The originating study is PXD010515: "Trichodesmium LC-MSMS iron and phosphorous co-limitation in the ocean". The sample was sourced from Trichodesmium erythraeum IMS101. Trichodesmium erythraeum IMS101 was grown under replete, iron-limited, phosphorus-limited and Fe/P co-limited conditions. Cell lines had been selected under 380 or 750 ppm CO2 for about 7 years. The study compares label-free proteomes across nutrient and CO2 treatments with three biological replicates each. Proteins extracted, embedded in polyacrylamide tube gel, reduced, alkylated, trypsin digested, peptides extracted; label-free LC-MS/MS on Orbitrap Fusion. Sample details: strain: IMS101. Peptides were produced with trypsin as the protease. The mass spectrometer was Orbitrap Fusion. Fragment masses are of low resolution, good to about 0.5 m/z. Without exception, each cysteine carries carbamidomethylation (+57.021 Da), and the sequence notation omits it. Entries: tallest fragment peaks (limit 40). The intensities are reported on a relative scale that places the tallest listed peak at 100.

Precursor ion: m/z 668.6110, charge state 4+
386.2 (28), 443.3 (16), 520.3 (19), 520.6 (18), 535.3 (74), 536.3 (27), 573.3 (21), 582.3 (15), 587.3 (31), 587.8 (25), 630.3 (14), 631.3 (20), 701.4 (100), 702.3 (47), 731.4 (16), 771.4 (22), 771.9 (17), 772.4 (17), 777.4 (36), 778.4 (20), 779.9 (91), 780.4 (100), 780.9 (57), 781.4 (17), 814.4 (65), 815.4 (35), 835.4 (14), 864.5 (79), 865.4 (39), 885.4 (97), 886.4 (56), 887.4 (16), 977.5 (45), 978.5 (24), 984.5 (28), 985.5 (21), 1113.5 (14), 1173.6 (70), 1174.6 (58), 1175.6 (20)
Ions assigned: 443.3 -> b8++; 520.3 -> y16+++; 535.3 -> y5; 536.3 -> y5 iso1; 587.3 -> y12++; 630.3 -> b5; 631.3 -> y13++; 701.4 -> b6; 702.3 -> b6 iso1; 731.4 -> y15++; 771.4 -> y16-NH3++ or y16-H2O++; 777.4 -> y8; 778.4 -> y8 iso1; 780.4 -> y16++; 814.4 -> b7; 815.4 -> b7 iso1; 835.4 -> y17-H2O++; 864.5 -> y9; 865.4 -> y9 iso1; 885.4 -> b8; 886.4 -> b8 iso1; 977.5 -> y10; 978.5 -> y10 iso1; 984.5 -> b9; 985.5 -> b9 iso1; 1113.5 -> b10; 1173.6 -> y12; 1174.6 -> y12 iso1
Candidate: KPEFQAIAVEPSNSPVLSGGKPGPHK
Chance of being right: 0.99
PTMs: none
Chemical formula: C120H191N33O36
Calculated monoisotopic mass: 2670.4129 Da
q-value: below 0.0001
Protein match: Cysteine synthase (Tery_1235, Q116I9)
Protein positions: 198-223
Observed mass: 2670.415 Da
Stretches of unproven order: K1-Q5, S12-N13, P15-V16, G19-K21, P22-K26